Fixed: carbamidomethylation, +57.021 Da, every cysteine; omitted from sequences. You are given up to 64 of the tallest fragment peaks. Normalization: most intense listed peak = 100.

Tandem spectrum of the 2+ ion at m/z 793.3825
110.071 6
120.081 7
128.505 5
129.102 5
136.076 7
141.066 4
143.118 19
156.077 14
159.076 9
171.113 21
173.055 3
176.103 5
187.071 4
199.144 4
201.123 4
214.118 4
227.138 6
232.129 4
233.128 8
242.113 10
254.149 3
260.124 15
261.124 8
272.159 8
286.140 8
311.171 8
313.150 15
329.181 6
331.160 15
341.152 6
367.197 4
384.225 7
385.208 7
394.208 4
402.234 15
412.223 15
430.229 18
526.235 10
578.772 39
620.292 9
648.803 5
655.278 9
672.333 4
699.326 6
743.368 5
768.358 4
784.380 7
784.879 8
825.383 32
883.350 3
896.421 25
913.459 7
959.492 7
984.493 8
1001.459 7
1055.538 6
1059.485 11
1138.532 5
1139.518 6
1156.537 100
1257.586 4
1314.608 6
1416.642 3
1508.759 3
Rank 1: AVTGTPYAGLENAGQH, 99%
Chemical formula: C68H104N20O24
Calculated mass: 1584.7532 Da
Error: -1.8 ppm
Intensity explained: 74%
Backbone bonds with an ion: 12 of 15
Precursor neutral mass: 1584.750 Da
Termini: one end was not made by the enzyme
Ion assignments: 156.077 [y_1], 341.152 [y_3], 526.235 [y_5], 655.278 [y_6], 768.358 [y_7], 825.383 [y_8], 896.421 [y_9], 1059.485 [y_10], 1156.537 [y_11], 578.772 [y_11^2+], 1257.586 [y_12], 1314.608 [y_13], 171.113 [b_2], 272.159 [b_3], 329.181 [b_4], 430.229 [b_5], 1138.532 [y_11-H2O], 1139.518 [y_11-NH3], 620.292 [y_12-H2O^2+], 648.803 [y_13-H2O^2+], 699.326 [y_14-H2O^2+], 254.149 [b_3-H2O], 311.171 [b_4-H2O], 672.333 [b_7-H2O], 743.368 [b_8-H2O], 143.118 [a_2], 402.234 [a_5], 784.380 [precursor-H2O^2+], 141.066 [internal-TG-H2O], 159.076 [internal-TG], 201.123 [internal-VT], 233.128 [internal-PY-CO], 242.113 [internal-TGT-H2O], 260.124 [internal-TGT], 261.124 [internal-PY], 110.071 [H immonium], 136.076 [Y immonium], 784.879 [precursor-H2O^2+ isotope]

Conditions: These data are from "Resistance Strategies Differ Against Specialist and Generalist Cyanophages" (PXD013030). The sample: organism: Synechococcus; treatment: cyanophage infection. Enzymatic digestion was performed using trypsin. The mass spectrometer used was Q Exactive, with HCD as the fragmentation method.